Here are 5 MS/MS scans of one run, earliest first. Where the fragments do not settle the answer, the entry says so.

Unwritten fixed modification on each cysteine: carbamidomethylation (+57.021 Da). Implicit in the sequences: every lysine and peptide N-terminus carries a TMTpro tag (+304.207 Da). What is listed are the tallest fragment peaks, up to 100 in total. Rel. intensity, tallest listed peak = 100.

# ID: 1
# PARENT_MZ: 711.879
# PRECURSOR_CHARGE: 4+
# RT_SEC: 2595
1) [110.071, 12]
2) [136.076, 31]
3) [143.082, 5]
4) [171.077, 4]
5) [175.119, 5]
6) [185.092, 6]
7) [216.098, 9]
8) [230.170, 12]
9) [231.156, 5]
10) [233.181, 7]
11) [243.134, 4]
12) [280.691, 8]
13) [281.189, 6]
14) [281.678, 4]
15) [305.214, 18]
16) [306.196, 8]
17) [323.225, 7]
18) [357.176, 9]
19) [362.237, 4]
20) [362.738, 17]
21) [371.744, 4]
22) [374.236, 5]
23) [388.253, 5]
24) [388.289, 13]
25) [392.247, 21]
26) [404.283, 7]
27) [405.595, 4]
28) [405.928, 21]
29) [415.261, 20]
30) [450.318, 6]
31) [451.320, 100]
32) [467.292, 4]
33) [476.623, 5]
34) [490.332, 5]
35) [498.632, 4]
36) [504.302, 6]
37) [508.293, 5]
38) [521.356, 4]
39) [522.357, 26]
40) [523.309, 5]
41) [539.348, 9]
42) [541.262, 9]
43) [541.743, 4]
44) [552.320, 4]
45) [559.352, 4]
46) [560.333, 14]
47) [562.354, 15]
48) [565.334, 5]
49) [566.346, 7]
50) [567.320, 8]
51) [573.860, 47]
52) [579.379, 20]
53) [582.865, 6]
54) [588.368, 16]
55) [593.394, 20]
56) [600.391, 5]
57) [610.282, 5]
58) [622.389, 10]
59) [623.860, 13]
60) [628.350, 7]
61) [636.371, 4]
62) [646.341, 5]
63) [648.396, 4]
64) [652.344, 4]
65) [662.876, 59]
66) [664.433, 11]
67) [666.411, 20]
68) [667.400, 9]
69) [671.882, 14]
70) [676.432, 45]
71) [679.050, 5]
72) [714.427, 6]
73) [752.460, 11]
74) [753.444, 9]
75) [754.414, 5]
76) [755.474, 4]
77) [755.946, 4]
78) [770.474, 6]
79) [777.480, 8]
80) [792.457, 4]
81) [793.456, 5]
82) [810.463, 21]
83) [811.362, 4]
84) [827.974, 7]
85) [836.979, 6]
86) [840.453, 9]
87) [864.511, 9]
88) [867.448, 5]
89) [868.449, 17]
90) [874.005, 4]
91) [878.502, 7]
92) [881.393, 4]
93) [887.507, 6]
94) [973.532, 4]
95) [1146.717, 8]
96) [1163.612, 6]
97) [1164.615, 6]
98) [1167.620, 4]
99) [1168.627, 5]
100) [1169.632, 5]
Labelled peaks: 451.32 is y1; 579.38 is y2; 666.41 is y3; 753.44 is y4; 810.46 is y5; 973.53 is y6; 392.25 is b1; 588.37 is b3; 539.35 is b5^2; 562.35 is y2-NH3; 281.68 is y2-NH3^2; 648.40 is y3-H2O; 792.46 is y5-H2O; 1146.72 is b6-H3PO4; 573.86 is b6-H3PO4^2; 622.39 is b7-H3PO4^2; 714.43 is b9-H3PO4^2; 754.41 is b9-H2O^2; 793.46 is b11-H3PO4^2; 836.98 is b12-H3PO4^2; 887.51 is b13-H3PO4^2; 136.08 is Y immonium; 305.21 is whole tag
Interpretation: SPVGKS(+79.97)PPSTGSTYGSSQK
Certainty: almost certain, 98%
Modified residues: phosphorylation on S6
Protein: Thyroid hormone receptor-associated protein 3 (THRAP3, Q9Y2W1)

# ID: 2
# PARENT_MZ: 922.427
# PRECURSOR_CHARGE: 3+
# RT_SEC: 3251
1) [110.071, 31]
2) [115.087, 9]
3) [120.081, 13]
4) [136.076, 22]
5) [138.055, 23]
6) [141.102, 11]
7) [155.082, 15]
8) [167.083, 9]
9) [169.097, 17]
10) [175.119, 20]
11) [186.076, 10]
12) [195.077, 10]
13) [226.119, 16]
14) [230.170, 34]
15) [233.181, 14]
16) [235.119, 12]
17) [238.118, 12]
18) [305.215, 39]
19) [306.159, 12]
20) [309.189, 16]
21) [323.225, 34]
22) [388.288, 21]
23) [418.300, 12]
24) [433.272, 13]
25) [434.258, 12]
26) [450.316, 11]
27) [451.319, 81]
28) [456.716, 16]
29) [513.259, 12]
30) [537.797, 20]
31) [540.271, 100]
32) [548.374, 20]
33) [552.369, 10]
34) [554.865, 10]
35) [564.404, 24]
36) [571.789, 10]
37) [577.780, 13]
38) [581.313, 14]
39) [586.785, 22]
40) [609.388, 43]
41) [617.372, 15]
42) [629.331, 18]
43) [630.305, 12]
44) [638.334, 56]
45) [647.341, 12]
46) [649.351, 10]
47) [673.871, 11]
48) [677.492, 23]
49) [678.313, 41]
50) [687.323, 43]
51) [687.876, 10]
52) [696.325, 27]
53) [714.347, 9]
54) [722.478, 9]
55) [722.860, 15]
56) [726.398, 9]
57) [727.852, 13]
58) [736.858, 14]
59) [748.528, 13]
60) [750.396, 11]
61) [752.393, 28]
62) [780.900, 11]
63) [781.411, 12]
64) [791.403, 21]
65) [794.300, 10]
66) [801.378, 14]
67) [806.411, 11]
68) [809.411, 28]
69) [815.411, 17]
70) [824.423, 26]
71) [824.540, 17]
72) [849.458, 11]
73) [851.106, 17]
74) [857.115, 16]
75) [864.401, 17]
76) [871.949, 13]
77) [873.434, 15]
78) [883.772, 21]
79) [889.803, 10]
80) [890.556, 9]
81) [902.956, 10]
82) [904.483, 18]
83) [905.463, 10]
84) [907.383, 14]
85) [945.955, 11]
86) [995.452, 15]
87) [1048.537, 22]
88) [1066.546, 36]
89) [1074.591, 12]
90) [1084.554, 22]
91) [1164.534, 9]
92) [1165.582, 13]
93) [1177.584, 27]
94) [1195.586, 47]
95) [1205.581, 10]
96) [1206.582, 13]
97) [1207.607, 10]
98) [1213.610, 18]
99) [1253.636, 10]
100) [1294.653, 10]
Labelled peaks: 175.12 is y1; 306.16 is y2; 540.27 is y4; 794.30 is y6; 907.38 is y7; 1164.53 is y10; 586.79 is b8^2; 630.31 is b9^2; 687.32 is b10^2; 736.86 is b11^2; 801.38 is b12^2; 696.33 is y6-H3PO4; 809.41 is y7-H3PO4; 1066.55 is y10-H3PO4; 1195.59 is y11-H3PO4; 1294.65 is y12-H3PO4; 617.37 is b3-H3PO4; 309.19 is b3-H3PO4^2; 456.72 is b6-H2O^2; 513.26 is b7-H2O^2; 1074.59 is b8-H3PO4; 537.80 is b8-H3PO4^2; 577.78 is b8-H2O^2; 581.31 is b9-H3PO4^2; 638.33 is b10-H3PO4^2; 678.31 is b10-H2O^2; 727.85 is b11-H2O^2; 752.39 is b12-H3PO4^2; 780.90 is b13-H3PO4^2; 824.42 is b14-H3PO4^2; 864.40 is b14-H2O^2; 235.12 is PH internal; 110.07 is H immonium; 305.22 is whole tag
Interpretation: RSS(+79.97)AGSLESNVEGSIISS(+79.97)PHMR
Certainty: about even, 60%
Other candidates: RS(+79.97)SAGSLESNVEGSIISS(+79.97)PHMR, less likely, 25%; RSSAGS(+79.97)LESNVEGSIISS(+79.97)PHMR, less likely, 5%
The doubt is over which residue is modified.
Protein: Isoform 3 of IQ motif and SEC7 domain-containing protein 1 (IQSEC1, Q6DN90-3)

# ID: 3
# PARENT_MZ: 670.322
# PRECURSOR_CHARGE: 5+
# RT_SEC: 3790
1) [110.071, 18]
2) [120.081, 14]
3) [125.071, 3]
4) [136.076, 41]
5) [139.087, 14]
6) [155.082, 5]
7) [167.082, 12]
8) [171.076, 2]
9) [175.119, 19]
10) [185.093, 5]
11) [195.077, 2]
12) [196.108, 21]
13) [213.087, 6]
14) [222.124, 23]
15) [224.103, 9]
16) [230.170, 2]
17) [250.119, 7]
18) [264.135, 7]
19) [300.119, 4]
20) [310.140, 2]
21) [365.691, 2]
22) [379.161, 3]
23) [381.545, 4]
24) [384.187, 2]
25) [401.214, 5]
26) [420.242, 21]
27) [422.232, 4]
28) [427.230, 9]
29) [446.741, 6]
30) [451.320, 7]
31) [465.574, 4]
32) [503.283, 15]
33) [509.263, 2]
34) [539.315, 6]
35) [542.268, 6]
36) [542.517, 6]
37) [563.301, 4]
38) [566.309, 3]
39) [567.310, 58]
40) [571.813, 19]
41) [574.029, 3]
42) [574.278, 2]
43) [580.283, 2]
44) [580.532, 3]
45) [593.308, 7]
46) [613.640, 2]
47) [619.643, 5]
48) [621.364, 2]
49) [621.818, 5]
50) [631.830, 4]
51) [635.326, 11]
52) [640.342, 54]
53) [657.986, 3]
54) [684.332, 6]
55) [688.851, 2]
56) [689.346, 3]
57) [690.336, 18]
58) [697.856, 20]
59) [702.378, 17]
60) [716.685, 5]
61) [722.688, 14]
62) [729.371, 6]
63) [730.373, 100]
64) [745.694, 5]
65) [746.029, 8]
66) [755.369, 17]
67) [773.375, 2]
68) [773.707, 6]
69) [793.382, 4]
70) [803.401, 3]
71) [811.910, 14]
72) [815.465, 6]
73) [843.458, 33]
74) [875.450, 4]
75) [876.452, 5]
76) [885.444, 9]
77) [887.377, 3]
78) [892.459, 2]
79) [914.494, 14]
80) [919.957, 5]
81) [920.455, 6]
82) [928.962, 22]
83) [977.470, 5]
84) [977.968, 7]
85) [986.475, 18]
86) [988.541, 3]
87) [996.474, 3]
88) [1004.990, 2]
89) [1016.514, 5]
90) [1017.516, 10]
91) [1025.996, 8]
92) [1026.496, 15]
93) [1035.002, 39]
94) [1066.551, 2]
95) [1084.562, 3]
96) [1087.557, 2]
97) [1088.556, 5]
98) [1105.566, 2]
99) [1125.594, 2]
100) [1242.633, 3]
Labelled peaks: 175.12 is y1; 401.21 is y3; 635.33 is y5; 446.74 is y7^2; 503.28 is y8^2; 571.81 is y9^2; 381.55 is y9^3; 640.34 is y10^2; 427.23 is y10^3; 697.86 is y11^2; 465.57 is y11^3; 755.37 is y12^2; 811.91 is y13^2; 885.44 is y14^2; 928.96 is y15^2; 619.64 is y15^3; 986.48 is y16^2; 657.99 is y16^3; 1035.00 is y17^2; 690.34 is y17^3; 722.69 is y18^3; 420.24 is b1; 567.31 is b2; 730.37 is b3; 843.46 is b4; 914.49 is b5; 384.19 is y3-NH3; 875.45 is y7-NH3; 988.54 is y8-NH3; 1125.59 is y9-NH3; 563.30 is y9-NH3^2; 631.83 is y10-NH3^2; 688.85 is y11-H2O^2; 689.35 is y11-NH3^2; 803.40 is y13-NH3^2; 919.96 is y15-H2O^2; 920.46 is y15-NH3^2; 977.47 is y16-H2O^2; 977.97 is y16-NH3^2; 1026.00 is y17-H2O^2; 1026.50 is y17-NH3^2; 1084.56 is b7-H3PO4; 539.32 is a2; 702.38 is a3; 815.47 is a4; 185.09 is PD-CO internal; 213.09 is PD internal; 300.12 is PDS internal; 310.14 is PPD internal; 110.07 is H immonium; 120.08 is F immonium; 136.08 is Y immonium
Interpretation: DFYLATS(+79.97)PPDSFLDDHHLTRPHPER
Certainty: more likely than not, 70%
Other candidates: DFYLATSPPDS(+79.97)FLDDHHLTRPHPER, less likely, 15%; DFYLAT(+79.97)SPPDSFLDDHHLTRPHPER, less likely, 10%
The doubt is over which residue is modified.
Protein: 5'-AMP-activated protein kinase catalytic subunit alpha-1 (PRKAA1, Q13131)

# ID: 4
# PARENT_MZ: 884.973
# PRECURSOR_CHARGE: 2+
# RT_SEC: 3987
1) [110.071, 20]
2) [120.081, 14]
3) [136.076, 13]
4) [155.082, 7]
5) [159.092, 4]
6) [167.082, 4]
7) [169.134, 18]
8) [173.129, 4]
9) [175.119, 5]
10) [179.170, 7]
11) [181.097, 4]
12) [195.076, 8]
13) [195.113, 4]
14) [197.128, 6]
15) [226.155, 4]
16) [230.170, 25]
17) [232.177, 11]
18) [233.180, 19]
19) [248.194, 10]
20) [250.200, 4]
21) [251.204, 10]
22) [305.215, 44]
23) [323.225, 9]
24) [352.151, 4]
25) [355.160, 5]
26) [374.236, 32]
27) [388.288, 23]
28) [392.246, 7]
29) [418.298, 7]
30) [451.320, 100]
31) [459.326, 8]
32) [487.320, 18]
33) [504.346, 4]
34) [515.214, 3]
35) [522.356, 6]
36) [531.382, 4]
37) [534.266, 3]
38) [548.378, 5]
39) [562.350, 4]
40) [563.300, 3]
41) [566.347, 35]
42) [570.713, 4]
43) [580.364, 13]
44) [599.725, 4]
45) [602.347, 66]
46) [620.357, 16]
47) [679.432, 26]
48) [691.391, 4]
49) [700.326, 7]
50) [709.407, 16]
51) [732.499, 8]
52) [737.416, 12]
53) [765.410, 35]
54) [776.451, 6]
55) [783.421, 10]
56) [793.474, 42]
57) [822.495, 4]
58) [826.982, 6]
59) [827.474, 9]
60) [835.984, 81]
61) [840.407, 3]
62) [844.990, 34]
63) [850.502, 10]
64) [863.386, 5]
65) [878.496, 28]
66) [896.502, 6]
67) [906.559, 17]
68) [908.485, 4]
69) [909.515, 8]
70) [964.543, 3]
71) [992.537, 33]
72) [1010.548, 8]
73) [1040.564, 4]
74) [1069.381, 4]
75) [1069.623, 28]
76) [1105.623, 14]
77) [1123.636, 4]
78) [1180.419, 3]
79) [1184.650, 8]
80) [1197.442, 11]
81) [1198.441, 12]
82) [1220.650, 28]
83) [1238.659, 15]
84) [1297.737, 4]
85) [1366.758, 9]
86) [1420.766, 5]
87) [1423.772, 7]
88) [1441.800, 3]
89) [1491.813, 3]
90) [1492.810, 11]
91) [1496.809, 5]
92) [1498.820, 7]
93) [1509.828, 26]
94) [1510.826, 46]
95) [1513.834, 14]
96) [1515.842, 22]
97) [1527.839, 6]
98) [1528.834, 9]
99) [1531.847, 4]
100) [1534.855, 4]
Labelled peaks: 451.32 is y1; 566.35 is y2; 679.43 is y3; 793.47 is y4; 906.56 is y5; 1069.62 is y6; 1184.65 is y7; 1297.74 is y8; 700.33 is b3; 863.39 is b4; 776.45 is y4-NH3; 487.32 is b2-H3PO4; 602.35 is b3-H3PO4; 765.41 is b4-H3PO4; 878.50 is b5-H3PO4; 992.54 is b6-H3PO4; 1105.62 is b7-H3PO4; 1220.65 is b8-H3PO4; 835.98 is p-H3PO4^2; 136.08 is Y immonium; 305.22 is whole tag
Interpretation: S(+79.97)LDYLNLDK
Certainty: almost certain, 99%
Modified residues: phosphorylation on S1
Protein: Macrophage immunometabolism regulator (MACIR, Q96GV9)

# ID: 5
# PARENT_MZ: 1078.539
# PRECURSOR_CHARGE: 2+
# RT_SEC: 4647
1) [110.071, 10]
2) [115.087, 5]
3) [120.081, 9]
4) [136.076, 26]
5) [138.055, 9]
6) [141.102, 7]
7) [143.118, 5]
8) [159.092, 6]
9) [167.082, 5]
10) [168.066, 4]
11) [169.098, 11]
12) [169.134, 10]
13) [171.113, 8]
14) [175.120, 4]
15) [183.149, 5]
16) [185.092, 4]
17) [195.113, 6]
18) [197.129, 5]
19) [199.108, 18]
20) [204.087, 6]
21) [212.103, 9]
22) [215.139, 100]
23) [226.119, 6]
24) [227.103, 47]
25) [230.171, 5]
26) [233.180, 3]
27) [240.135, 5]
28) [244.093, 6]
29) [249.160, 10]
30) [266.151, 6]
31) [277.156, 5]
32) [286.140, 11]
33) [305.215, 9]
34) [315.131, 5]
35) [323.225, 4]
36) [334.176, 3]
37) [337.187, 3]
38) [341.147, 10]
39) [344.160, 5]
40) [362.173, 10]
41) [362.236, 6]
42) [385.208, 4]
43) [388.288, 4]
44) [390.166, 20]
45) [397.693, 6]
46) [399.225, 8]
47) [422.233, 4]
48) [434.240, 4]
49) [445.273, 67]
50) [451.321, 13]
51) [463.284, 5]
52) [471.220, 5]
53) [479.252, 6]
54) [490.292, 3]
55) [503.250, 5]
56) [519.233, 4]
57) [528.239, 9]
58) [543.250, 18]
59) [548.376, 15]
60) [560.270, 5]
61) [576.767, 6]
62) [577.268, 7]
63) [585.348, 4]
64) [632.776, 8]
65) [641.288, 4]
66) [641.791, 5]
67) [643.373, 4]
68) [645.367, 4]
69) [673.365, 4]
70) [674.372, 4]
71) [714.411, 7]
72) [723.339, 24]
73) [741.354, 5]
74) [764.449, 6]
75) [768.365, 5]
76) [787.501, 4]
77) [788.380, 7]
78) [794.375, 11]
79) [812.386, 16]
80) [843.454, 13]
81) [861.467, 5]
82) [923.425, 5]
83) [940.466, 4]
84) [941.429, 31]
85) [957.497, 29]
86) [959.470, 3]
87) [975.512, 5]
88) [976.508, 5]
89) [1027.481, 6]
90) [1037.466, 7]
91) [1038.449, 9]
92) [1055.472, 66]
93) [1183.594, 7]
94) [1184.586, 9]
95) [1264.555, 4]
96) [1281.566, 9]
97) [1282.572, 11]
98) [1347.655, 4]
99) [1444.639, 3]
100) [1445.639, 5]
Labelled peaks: 215.14 is y2; 362.24 is b1; 543.25 is b2; 741.35 is b4; 812.39 is b5; 941.43 is b6; 1055.47 is b7; 1281.57 is b9; 1444.64 is b10; 197.13 is y2-H2O; 445.27 is b2-H3PO4; 643.37 is b4-H3PO4; 723.34 is b4-H2O; 714.41 is b5-H3PO4; 794.38 is b5-H2O; 843.45 is b6-H3PO4; 923.43 is b6-H2O; 957.50 is b7-H3PO4; 1037.47 is b7-H2O; 1038.45 is b7-NH3; 1183.59 is b9-H3PO4; 1027.48 is a7; 143.12 is LG-CO internal; 171.11 is LG internal; 199.11 is PT internal; 212.10 is NP internal; 227.10 is PE internal; 244.09 is EN internal; 249.16 is YL-CO internal; 277.16 is YL internal; 286.14 is GLD internal; 315.13 is AEN internal; 334.18 is YLG internal; 341.15 is ENP internal; 385.21 is GLDV internal; 390.17 is PEY internal; 399.23 is LGLD internal; 503.25 is PEYL internal; 560.27 is PEYLG internal; 136.08 is Y immonium; 305.22 is whole tag; 1282.57 is b9 iso1; 1445.64 is b10 iso1
Interpretation: GT(+79.97)PTAENPEYLGLDVPV
Certainty: highly likely, 90%
Modified residues: phosphorylation on T2
Protein: Receptor tyrosine-protein kinase erbB-2 (ERBB2, P04626)

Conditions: Organism of origin: Homo sapiens. The study asks how 3D spheroid culture, which mimics malignant peritoneal effusion, changes the proteome and phosphoproteome of high grade endometrial carcinoma cells, and whether the kinase MAPK14 (p38a) is needed for these changes. Wild type and MAPK14 knockout HEC-50B cells were grown as 2D monolayers or 3D spheroids for 12 days in biological triplicate, then TMTpro 16plex labelled and pooled. These runs are the phosphopeptide-enriched fractions of the pooled plex. CSK lysis, reduction/alkylation, LysC/trypsin digestion, TMTpro 16plex labelling, pooling, high pH reversed-phase fractionation, Fe-NTA phosphopeptide enrichment; nanoLC on Aurora C18, 100 min gradient, Orbitrap Exploris 480 turboTMTpro, HCD. Conditions of this sample: strain: HEC-50B; material: cells; time: 12 days culture; extract: phosphopeptides (Fe-NTA enrichment); mixed conditions: wild type and MAPK14 knockout, 2D monolayer and 3D spheroid; fraction: 4. Peptides were generated by digestion with trypsin. Instrument used: Orbitrap Exploris 480. Fragmentation used: HCD.